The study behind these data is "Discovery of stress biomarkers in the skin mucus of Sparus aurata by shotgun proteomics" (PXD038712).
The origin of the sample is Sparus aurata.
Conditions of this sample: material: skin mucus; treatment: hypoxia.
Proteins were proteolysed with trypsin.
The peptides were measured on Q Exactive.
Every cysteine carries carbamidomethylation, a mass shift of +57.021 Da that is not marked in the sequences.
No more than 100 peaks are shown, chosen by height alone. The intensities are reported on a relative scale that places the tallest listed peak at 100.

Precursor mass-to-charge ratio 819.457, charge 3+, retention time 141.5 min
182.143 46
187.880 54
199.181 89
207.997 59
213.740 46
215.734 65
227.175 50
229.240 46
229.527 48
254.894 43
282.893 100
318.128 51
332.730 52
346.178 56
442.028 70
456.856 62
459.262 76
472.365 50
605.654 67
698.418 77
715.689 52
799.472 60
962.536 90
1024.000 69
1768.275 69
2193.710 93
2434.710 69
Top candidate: IITMLPSSPNVIEVYTGPNGILK (prob. 60%)
Annotated peaks:
a2: 199.18
b2: 227.18
int(ITM): 346.18
b4: 459.26
y7: 698.42
y8: 799.47
y9: 962.54